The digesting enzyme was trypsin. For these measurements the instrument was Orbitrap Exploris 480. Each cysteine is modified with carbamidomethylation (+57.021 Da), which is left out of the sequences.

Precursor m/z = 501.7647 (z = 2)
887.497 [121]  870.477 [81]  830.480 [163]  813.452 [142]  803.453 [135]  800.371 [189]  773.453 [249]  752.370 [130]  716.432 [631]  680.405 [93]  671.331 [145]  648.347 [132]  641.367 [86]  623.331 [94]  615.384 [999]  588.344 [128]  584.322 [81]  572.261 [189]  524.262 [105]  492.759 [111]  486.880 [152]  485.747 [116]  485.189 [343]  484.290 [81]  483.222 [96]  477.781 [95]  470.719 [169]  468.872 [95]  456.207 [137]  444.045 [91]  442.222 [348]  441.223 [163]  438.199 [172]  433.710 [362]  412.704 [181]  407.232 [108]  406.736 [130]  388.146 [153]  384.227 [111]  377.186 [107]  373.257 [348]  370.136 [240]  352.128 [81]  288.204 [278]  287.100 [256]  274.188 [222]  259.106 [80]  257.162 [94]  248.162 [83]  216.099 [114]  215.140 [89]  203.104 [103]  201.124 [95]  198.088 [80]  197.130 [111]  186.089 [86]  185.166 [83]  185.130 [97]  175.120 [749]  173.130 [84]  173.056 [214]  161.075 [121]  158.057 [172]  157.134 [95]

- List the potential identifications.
  N(deam)GNTIEVVR (confident, 99%)

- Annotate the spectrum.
  615.384 (y5); 175.120 (y1); 716.432 (y6); 373.257 (y3); 287.100 (b3); 370.136 (b4-H2O); 274.188 (y2); 173.056 (b2); 830.480 (y7); 388.146 (b4); 813.452 (y7-NH3); 406.736 (y7-H2O²⁺); 887.497 (y8); 216.099 (int. NT); 492.759 (precursor-H2O²⁺); 197.130 (int. TI-H2O); 407.232 (y7-NH3²⁺); 483.222 (b5-H2O); 257.162 (y2-NH3); 215.140 (int. TI); 484.290 (y4-H2O); 870.477 (y8-NH3); 198.088 (int. NT-H2O); 259.106 (a3)